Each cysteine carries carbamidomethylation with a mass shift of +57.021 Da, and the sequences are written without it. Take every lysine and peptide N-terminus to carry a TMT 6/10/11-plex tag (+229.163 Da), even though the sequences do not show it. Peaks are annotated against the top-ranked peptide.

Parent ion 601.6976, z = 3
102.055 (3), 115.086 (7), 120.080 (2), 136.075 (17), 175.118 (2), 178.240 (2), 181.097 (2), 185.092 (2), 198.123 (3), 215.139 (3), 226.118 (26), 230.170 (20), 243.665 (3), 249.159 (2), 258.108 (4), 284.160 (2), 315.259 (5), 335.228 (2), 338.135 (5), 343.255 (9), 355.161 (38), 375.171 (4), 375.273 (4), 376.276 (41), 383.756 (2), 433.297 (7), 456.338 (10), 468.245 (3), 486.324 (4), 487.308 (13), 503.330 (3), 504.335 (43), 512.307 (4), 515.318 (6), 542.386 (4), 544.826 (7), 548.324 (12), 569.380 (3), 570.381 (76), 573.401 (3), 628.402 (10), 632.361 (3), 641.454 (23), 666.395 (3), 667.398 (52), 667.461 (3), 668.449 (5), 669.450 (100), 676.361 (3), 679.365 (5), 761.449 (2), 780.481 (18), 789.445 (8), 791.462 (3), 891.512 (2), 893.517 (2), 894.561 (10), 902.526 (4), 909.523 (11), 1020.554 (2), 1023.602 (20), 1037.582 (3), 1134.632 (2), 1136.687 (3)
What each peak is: 376.276 [y1], 504.335 [y2], 667.398 [y3], 780.481 [y4], 909.523 [y5], 1037.582 [y6], 1134.632 [y7], 343.255 [b1], 456.338 [b2], 570.381 [b3], 669.450 [b4], 894.561 [b6], 1023.602 [b7], 1136.687 [b8], 486.324 [y2-18], 487.308 [y2-17], 891.512 [y5-18], 1020.554 [y6-17], 315.259 [a1], 542.386 [a3], 641.454 [a4], 198.123 [internal PQ-28], 226.118 [internal PQ], 258.108 [internal QE], 355.161 [internal PQE], 468.245 [internal PQEL], 102.055 [imm E], 136.075 [imm Y], 230.170 [intact tag]
Match: ILNVPQELYQK
Assignment confidence: very strong, 99%
Close rivals: nothing close
Modified residues: only the fixed ones
Elemental formula: C78[13C]8H141N17[15N]2O22
Matched intensity: 80%
Cleavages seen: 10 of 10
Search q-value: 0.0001
Taxon: Felis catus
Precursor neutral mass: 1802.071 Da
Order not shown by the fragments: none

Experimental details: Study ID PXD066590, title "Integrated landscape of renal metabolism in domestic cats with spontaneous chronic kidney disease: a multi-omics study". Biological source: Felis catus. Tissue bead-beaten in RIPA, spiked with beta-lactoglobulin, reduced, alkylated, acetone precipitated, trypsin/Lys-C digested, TMT 6-plex labelled, pooled, RP and SCX cleaned; nanoLC-MS/MS on Orbitrap Fusion Lumos, three injections per TMT set. Sample details: material: kidney medulla. The peptides come from proteins digested with trypsin. The instrument was Orbitrap Fusion Lumos.